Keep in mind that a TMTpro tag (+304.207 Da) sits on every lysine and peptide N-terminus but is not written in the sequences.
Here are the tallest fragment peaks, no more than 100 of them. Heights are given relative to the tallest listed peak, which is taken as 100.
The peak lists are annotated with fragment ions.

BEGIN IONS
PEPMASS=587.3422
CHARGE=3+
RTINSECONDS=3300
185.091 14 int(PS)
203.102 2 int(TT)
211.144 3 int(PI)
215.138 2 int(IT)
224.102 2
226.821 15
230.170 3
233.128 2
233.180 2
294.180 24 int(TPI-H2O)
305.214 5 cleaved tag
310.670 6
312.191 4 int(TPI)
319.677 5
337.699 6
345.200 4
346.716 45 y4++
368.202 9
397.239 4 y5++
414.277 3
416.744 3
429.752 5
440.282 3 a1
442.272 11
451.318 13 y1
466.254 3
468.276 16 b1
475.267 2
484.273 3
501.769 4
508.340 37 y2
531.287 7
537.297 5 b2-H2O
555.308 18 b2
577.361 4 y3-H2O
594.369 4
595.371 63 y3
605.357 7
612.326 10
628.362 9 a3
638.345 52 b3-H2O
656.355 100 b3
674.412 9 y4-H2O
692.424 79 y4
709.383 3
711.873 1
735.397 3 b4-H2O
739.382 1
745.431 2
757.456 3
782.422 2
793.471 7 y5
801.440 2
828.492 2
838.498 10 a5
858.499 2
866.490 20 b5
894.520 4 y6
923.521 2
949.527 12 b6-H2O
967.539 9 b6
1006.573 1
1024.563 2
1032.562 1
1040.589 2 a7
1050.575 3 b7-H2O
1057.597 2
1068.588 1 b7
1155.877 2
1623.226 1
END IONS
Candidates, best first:
  YSTPITTPSGK: 99%
PTMs: only the fixed ones | Molecular formula: C67[13C]14H132N14[15N]4O24 | Monoisotopic mass: 1759.0013 Da | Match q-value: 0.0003 | From protein: Outer membrane protein beta-barrel domain-containing protein (Bd0100, Q6MRI0) | Position in protein: 264-274 | Protein's organism: Bdellovibrio bacteriovorus | Measured neutral mass: 1759.005 Da | Order not fixed by the main ion series: P4-I5
Apparently also in the isolation window: HPYTQALLSATPR (3+), giving y5 531.287, y7 757.456, y8 828.492, y10 1057.597

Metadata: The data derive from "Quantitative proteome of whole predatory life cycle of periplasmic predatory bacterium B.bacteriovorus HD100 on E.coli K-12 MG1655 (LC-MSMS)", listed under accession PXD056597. Organism(s): Bdellovibrio bacteriovorus HD100. Sample conditions: strain: HD100 and K-12 MG1655; material: cell pellet; genotype: wild type; medium: Ca/HEPES buffer. Enzyme: trypsin. Measured on Orbitrap Fusion Lumos.